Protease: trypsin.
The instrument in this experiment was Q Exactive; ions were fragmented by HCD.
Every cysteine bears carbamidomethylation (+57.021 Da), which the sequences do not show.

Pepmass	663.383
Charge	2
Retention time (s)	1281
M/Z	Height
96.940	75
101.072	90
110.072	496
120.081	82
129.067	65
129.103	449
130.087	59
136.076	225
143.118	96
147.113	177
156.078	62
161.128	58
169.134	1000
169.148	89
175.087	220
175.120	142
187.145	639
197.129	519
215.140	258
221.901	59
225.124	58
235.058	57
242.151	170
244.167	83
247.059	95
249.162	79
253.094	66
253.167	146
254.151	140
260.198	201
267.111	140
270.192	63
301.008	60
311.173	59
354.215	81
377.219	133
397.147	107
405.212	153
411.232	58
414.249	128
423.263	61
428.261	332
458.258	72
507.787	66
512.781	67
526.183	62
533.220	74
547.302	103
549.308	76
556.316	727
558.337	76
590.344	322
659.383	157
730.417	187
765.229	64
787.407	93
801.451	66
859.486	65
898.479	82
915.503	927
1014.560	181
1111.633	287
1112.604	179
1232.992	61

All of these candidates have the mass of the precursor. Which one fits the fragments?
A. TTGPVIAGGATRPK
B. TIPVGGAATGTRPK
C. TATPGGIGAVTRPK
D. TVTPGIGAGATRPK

B, which is TIPVGGAATGTRPK. Counting the matched b and y ions gives 2 for A, 13 for B, 2 for C and 2 for D.

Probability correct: 99%
Ions assigned:
* 147.113 = y1
* 244.167 = y2
* 558.337 = y5
* 659.383 = y6
* 730.417 = y7
* 801.451 = y8
* 915.503 = y10
* 458.258 = y10²⁺
* 1014.560 = y11
* 507.787 = y11²⁺
* 1111.633 = y12
* 556.316 = y12²⁺
* 215.140 = b2
* 129.103 = y1-H2O
* 130.087 = y1-NH3
* 898.479 = y10-NH3
* 547.302 = y12-H2O²⁺
* 197.129 = b2-H2O
* 187.145 = a2
* 101.072 = internal-GA-CO
* 129.067 = internal-GA
* 254.151 = internal-PVG
* 311.173 = internal-PVGG